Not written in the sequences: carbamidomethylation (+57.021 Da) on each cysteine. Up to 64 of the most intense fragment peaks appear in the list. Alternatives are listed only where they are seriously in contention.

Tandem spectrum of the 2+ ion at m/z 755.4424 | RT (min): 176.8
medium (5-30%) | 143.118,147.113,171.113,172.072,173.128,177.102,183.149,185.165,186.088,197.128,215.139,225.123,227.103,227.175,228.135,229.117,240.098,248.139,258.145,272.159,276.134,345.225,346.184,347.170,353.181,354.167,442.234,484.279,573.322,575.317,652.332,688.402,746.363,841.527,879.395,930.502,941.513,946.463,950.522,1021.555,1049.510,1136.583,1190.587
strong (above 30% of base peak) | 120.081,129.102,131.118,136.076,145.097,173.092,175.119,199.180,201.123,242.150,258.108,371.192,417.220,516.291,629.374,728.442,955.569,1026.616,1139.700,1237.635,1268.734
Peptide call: LQQ(+0.98)LANLVIVAGNR [very strong]
Modified residues: deamidation on Q3
Formula: C66H116N20O20
Monoisotopic mass: 1508.8675 Da
Share of listed intensity explained: 50%
Bonds covered: 11 of 13
Measured neutral mass: 1508.870 Da
Stretches of unproven order: L1-Q2, G12-N13
Fragment matches: internal-VA-CO at 143.118 | internal-VA at 171.113 | internal-GN at 172.072 | y1 at 175.119 | internal-AN at 186.088 | b2-NH3 at 225.123 | internal-NL at 228.135 | b2 at 242.150 | internal-QQ(+0.98) at 258.108 | y3 at 346.184 | b3-H2O at 353.181 | b3-NH3 at 354.167 | b3 at 371.192 | y4 at 417.220 | b4 at 484.279 | y5 at 516.291 | y6 at 629.374 | b6-NH3 at 652.332 | y7 at 728.442 | y8 at 841.527 | y9 at 955.569 | y10 at 1026.616 | y11 at 1139.700 | y12 at 1268.734

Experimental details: The enzyme used for digestion was trypsin. The fragmentation method was HCD, and the measurements were made on Q Exactive.